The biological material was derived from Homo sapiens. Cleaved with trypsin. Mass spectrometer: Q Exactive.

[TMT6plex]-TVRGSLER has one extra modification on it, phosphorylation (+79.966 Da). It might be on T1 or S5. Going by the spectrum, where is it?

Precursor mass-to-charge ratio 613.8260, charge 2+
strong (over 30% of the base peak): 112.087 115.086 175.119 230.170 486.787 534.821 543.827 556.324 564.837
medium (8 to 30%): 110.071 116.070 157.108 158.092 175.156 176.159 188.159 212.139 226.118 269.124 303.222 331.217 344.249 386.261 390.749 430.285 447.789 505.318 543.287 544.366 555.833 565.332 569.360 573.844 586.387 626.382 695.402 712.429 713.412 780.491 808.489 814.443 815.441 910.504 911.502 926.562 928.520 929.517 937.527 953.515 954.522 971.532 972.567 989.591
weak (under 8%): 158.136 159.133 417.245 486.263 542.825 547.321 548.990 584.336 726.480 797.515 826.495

It sits on S5: [TMT6plex]-TVRGS[Phospho]LER. Looking at b1 at 331.217, b2 at 430.285 and b3 at 586.387, the match is with S5, not with T1.

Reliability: confident
Matched peaks: 112.09 (immonium R-NH3) | 157.11 (y1-H2O) | 158.09 (y1-NH3) | 175.12 (y1) | 230.17 (intact tag) | 303.22 (a1) | 331.22 (b1) | 417.25 (y3) | 430.29 (b2) | 486.26 (y4-H3PO4) | 543.29 (y5-H3PO4) | 564.84 (parent-H3PO4^2) | 569.36 (b3-NH3) | 586.39 (b3) | 626.38 (b4-NH3) | 712.43 (b5-H3PO4)